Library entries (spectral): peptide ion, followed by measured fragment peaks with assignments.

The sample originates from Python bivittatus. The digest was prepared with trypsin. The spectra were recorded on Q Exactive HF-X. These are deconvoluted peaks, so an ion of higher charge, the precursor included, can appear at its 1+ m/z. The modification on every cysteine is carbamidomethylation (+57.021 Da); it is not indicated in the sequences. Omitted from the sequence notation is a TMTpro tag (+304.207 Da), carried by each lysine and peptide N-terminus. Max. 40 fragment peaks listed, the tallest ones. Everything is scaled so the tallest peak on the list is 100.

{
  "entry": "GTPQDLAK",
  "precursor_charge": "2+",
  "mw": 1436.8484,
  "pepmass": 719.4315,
  "msms": [[1437.857, 100, "precursor"], [1437.772, 11], [1419.845, 8], [1373.791, 38], [1282.739, 66], [1281.634, 8], [1276.722, 54], [1263.723, 12], [1259.705, 7], [1217.670, 22], [1212.655, 29], [1208.693, 6], [1133.652, 6], [1076.626, 4, "y7"], [987.543, 11, "b7"], [975.580, 34, "y6"], [916.506, 13, "b6"], [820.461, 4], [815.446, 4], [803.422, 32, "b5"], [782.473, 5], [750.468, 9, "y4"], [699.437, 4], [688.395, 5, "b4"], [635.441, 24, "y3"], [606.305, 21], [598.388, 6], [592.326, 9], [522.357, 15, "y2"], [502.335, 5], [463.284, 30, "b2"], [451.320, 27, "y1"], [435.289, 9, "a2"], [419.257, 4], [376.251, 7], [362.236, 12, "b1"], [305.214, 11, "tag ion"], [233.180, 10], [232.177, 4], [230.170, 17]]
}
Probability correct: 0.99

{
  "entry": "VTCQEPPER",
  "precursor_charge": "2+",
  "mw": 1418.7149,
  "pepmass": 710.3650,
  "msms": [[1419.720, 100, "precursor"], [1375.696, 1], [1328.712, 4], [1312.709, 3], [1291.595, 9], [1264.602, 96], [1259.585, 45], [1245.576, 10], [1241.559, 3], [1220.573, 2], [1190.560, 4], [1187.547, 2], [1115.513, 2], [1088.484, 2], [1016.446, 10, "y8"], [922.462, 21, "b5"], [915.397, 2, "y7"], [894.467, 5, "a5"], [793.419, 6, "b4"], [765.421, 1, "a4"], [755.367, 1, "y6"], [682.386, 1], [627.308, 1, "y5"], [505.330, 4, "b2"], [498.267, 51, "y4"], [481.240, 13, "y4-NH3"], [480.257, 1, "y4-H2O"], [467.267, 1], [438.235, 5], [404.283, 11, "b1"], [401.215, 1, "y3"], [384.187, 3, "y3-NH3"], [376.288, 5, "a1"], [342.166, 1], [341.181, 3], [324.155, 2, "int EPP"], [305.214, 4, "tag ion"], [233.180, 1], [230.170, 4], [175.119, 13, "y1"]]
}
Probability correct: 0.99

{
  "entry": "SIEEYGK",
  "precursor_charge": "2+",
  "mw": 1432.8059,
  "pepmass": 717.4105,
  "msms": [[1433.815, 100, "precursor"], [1415.804, 4], [1278.695, 97], [1273.677, 51], [1260.680, 12], [1255.663, 5], [1204.653, 7], [1201.642, 4], [1129.608, 8], [1042.577, 6, "y6"], [1001.512, 4], [983.501, 8, "b6"], [929.491, 11, "y5"], [926.480, 16, "b5"], [898.485, 7, "a5"], [817.475, 10], [800.448, 12, "y4"], [763.417, 31, "b4"], [735.422, 6, "a4"], [671.406, 21, "y3"], [634.374, 20, "b3"], [604.382, 5], [508.342, 26, "y2"], [505.331, 13, "b2"], [487.322, 4, "b2-H2O"], [477.336, 6, "a2"], [451.320, 15, "y1"], [418.299, 5], [392.247, 26, "b1"], [388.288, 5], [364.252, 4, "a1"], [323.225, 11], [305.215, 19, "tag ion"], [288.203, 7], [233.180, 11], [232.177, 6], [230.170, 25], [179.170, 4], [175.119, 7], [110.072, 10]]
}
Probability correct: 0.99

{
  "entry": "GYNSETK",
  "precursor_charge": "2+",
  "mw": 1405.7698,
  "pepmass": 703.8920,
  "msms": [[1406.778, 100, "precursor"], [1389.751, 5], [1299.729, 5], [1250.656, 98], [1245.640, 47], [1234.634, 4], [1232.636, 14], [1216.615, 2], [1177.614, 7], [1174.602, 4], [1102.570, 5], [1046.572, 2], [1045.547, 2, "y6"], [1026.552, 7], [1022.497, 3], [974.470, 3], [956.462, 6, "b6"], [882.485, 5, "y5"], [855.416, 12, "b5"], [827.422, 2, "a5"], [768.442, 6, "y4"], [726.373, 5, "b4"], [686.326, 2], [681.411, 3, "y3"], [652.394, 2], [639.342, 7, "b3"], [552.368, 11, "y2"], [525.300, 4, "b2"], [523.794, 2], [497.304, 3, "a2"], [476.246, 2], [451.320, 9, "y1"], [388.288, 2], [362.236, 8, "b1"], [323.225, 2], [305.214, 8, "tag ion"], [233.180, 6], [232.177, 2], [230.170, 14], [175.119, 4]]
}
Probability correct: 0.99

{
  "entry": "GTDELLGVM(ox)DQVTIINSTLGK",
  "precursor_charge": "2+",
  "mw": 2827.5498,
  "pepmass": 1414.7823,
  "msms": [[2827.552, 66], [2810.530, 20], [2763.553, 93], [2746.535, 23], [2603.420, 24], [1945.124, 11, "y16-CH4SO"], [1832.050, 16, "y15-CH4SO"], [1675.956, 14, "y13-CH4SO"], [1578.800, 16, "b12"], [1514.799, 19, "b12-CH4SO"], [1479.728, 13, "b11"], [1477.891, 27, "y11"], [1351.670, 21, "b10"], [1349.828, 16, "y10"], [1287.673, 16, "b10-CH4SO"], [1250.764, 58, "y9"], [1172.649, 14, "b9-CH4SO"], [1149.714, 23, "y8"], [1089.609, 75, "b8"], [1061.613, 24, "y17²⁺"], [1036.630, 75, "y7"], [990.541, 59, "b7"], [933.520, 100, "b6"], [923.547, 77, "y6"], [905.524, 19, "a6"], [820.436, 94, "b5"], [809.504, 38, "y5"], [792.442, 14, "a5"], [722.472, 31, "y4"], [707.352, 58, "b4"], [621.424, 40, "y3"], [578.310, 64, "b3"], [508.341, 95, "y2"], [451.320, 48, "y1"], [305.214, 15, "tag ion"], [233.180, 14], [232.177, 10], [230.170, 15], [204.087, 10], [138.055, 20]]
}
Probability correct: 0.99